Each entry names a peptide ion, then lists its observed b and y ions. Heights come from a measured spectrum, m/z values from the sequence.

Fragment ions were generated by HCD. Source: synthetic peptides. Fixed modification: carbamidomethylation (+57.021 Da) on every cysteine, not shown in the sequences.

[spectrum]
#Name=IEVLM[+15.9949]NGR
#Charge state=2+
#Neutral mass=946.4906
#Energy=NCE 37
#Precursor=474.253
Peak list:
- (175.119,110) = y1
- (232.140,82) = y2
- (243.134,1000) = b2
- (303.655,82) = y5++
- (342.202,82) = b3
- (346.183,233) = y3
- (493.219,343) = y4
- (606.303,370) = y5
- (705.371,425) = y6
- (834.414,192) = y7

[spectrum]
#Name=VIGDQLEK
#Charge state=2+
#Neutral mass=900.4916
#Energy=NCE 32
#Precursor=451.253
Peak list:
- (147.113,80) = y1
- (213.160,130) = b2
- (276.155,120) = y2
- (389.239,110) = y3
- (401.719,20) = y7++
- (517.298,110) = y4
- (632.325,50) = y5
- (689.346,1000) = y6
- (802.430,200) = y7

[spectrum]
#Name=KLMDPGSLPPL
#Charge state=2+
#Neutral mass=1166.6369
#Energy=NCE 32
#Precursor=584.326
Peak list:
- (229.155,460) = y2
- (326.207,1000) = y3
- (373.227,20) = b3
- (488.254,110) = b4
- (585.307,40) = b5
- (680.398,20) = y7
- (729.360,100) = b7
- (842.444,560) = b8
- (939.497,50) = b9

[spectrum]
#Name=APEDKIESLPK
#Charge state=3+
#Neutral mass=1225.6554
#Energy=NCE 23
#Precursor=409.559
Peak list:
- (169.097,115) = b2
- (244.166,115) = y2
- (444.282,77) = y4
- (465.269,115) = y8++
- (529.790,538) = y9++
- (573.324,115) = y5
- (578.316,1000) = y10++

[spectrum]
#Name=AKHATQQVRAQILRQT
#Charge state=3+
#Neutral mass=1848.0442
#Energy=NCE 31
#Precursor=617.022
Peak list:
- (200.139,188) = b2
- (337.198,83) = b3
- (408.235,62) = b4
- (493.299,21) = y8++
- (517.309,42) = y4
- (542.833,21) = y9++
- (606.862,42) = y10++
- (670.891,83) = y11++
- (721.415,458) = y12++
- (756.934,1000) = y13++
- (825.463,771) = y14++